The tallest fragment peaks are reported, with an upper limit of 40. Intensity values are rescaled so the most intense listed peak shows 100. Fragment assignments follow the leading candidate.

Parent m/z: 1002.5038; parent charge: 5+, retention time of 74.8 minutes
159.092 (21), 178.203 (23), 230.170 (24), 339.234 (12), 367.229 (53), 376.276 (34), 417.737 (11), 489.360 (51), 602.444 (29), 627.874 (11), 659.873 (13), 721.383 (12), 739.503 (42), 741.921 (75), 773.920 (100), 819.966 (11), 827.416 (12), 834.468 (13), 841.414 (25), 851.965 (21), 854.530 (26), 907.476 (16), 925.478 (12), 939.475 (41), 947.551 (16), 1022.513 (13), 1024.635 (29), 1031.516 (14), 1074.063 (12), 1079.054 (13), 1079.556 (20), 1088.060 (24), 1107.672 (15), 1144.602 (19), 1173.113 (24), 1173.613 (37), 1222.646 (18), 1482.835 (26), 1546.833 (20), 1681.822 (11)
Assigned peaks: y1 = 376.28, y2 = 489.36, y3 = 602.44, y4 = 739.50, y5 = 854.53, y7 = 1024.64, y9++ = 659.87, y11 = 1546.83, y11++ = 773.92, y13++ = 851.97, b1 = 367.23, b4 = 721.38, b5 = 834.47, b5++ = 417.74, b6 = 947.55, b12 = 1681.82, b12++ = 841.41, b14++ = 939.48, b16++ = 1031.52, b17++ = 1088.06, b18++ = 1144.60, b19++ = 1173.11, b20++ = 1222.65, b23+++ = 925.48, y8-CH4SO = 1107.67, y9-CH4SO++ = 627.87, y11-CH4SO = 1482.84, y11-CH4SO++ = 741.92, y13-CH4SO++ = 819.97, b16-H2O++ = 1022.51, b17-H2O++ = 1079.05, b17-NH3++ = 1079.56, a1 = 339.23, Imm-W = 159.09, whole tag = 230.17, b19++ isotope = 1173.61
ID: (tmt)-HPQELLTSM(ox)DFHPVPSIIGVNTDEC(cam)GWGVPMFM(ox)GLDHIIK(tmt)
Probability: 0.80
Not ruled out: (tmt)-HPQELLTSM(ox)DFHPVPSIIGVNTDEC(cam)GWGVPM(ox)FMGLDHIIK(tmt) (confidence 0.20)
These differ only in where the modification sits.
Source protein: Pyrethroid hydrolase Ces2a (Ces2a, Q8QZR3); Position in protein: 321-360; Taxon: Mus musculus

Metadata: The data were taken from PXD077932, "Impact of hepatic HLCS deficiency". In terms of species, the sample is from Mus musculus. Sample conditions: run type: fraction series; material: liver; genotype: Hlcs floxed; time: 24 h fasted; tmt mix: eGFP-injected control and iCre-injected Hlcs liver knockout; fraction: 10. Protein cleavage by trypsin. Fragmentation by HCD; spectra measured on Orbitrap Fusion Lumos.